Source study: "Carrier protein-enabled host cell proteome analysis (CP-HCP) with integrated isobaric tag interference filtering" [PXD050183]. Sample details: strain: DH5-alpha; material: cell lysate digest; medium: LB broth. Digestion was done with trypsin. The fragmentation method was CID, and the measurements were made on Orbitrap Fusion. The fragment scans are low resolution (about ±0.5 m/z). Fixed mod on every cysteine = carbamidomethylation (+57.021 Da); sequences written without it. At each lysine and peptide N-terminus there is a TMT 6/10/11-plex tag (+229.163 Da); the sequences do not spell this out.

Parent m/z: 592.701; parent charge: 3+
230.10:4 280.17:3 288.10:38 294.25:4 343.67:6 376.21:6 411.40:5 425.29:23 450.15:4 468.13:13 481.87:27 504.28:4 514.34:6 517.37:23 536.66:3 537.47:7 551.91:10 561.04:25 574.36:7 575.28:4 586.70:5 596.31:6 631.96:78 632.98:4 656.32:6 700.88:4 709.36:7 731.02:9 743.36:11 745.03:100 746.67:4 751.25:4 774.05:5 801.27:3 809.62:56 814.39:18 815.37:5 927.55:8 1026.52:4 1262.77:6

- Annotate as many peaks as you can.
  288.10 y2, 514.34 y4, 656.32 y6, 743.36 y7, 814.39 y8, 927.55 y9, 294.25 b1^2, 343.67 b2^2, 425.29 b3^2, 481.87 b4^2, 517.37 b5^2, 561.04 b6^2, 596.31 b7^2, 1262.77 b8, 631.96 b8^2, 745.03 b10^2, 551.91 b6-H2O^2, 815.37 y8 isotope

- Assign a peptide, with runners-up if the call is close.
  KVYLASAAPEIR 0.99

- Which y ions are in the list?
  y2, y4, y6, y7, y8 and y9.

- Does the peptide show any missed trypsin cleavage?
  1, namely after K1.

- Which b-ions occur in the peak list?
  b1, b2, b3, b4, b5, b6, b7, b8 and b10.

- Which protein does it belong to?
  Amidophosphoribosyltransferase (purF, P0AG16), residues 390 to 401.